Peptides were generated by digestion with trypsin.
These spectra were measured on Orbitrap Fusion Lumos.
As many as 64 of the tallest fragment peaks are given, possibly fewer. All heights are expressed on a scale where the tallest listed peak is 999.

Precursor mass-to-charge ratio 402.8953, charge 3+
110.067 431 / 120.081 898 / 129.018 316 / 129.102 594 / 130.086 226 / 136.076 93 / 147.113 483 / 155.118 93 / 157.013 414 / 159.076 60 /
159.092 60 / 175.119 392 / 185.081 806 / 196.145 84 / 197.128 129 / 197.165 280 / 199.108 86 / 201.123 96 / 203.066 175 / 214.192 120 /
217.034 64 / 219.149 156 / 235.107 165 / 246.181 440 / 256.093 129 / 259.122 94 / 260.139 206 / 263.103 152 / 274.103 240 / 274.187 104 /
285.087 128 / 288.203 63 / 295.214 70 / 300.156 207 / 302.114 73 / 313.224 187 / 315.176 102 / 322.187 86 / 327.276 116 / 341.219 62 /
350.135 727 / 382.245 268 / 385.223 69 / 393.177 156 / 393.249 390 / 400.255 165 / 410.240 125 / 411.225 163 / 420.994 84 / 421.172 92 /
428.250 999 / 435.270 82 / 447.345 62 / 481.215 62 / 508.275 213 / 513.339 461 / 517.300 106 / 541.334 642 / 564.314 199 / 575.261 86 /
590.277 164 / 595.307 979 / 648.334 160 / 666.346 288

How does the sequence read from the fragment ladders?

The precursor at m/z 402.8953 with charge 3+ has a neutral mass of 1205.664 Da.

Stepping through the y ions from the C-terminus, beginning from water plus a proton (19.018):
y1 147.113: +128.095 = K
y2 246.181: +99.068 = V
y3 393.249: +147.068 = F
y4 508.275: +115.026 = D
y5 595.307: +87.032 = S
y6 666.346: +71.039 = A
MH+ - last y ion: 540.33 = an unread stretch

b-ion series, N-terminus onward, starting at 1.007 (a proton):
b(n) 313.224: +312.217 = a mass that would fit R + R
b(n) 428.250: +115.026 = D
b(n) 541.334: +113.084 = L/I

That gives (312.217 Da)DLASDFVK; these steps do not settle the rest. Read L as L or I.

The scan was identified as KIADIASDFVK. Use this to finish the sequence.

- KIA: calculated 312.216, observed 312.217
Whole peptide: calculated 1205.666 Da, measured 1205.664.

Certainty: near certain, 99%
Peak labels: 120.081 Imm-F; 129.102 y_1-H2O; 130.086 y_1-NH3; 147.113 y_1; 159.076 internal AS; 197.128 y_3++; 203.066 internal SD; 214.192 a_2; 235.107 internal DF-CO; 246.181 y_2; 256.093 internal ASD-H2O; 263.103 internal DF; 274.103 internal ASD; 295.214 b_3-H2O; 300.156 internal IAD; 313.224 b_3; 350.135 internal SDF; 393.249 y_3; 400.255 a_4; 410.240 b_4-H2O; 411.225 b_4-NH3; 421.172 internal ASDF; 428.250 b_4; 508.275 y_4; 513.339 a_5; 541.334 b_5; 595.307 y_5; 648.334 y_6-H2O; 666.346 y_6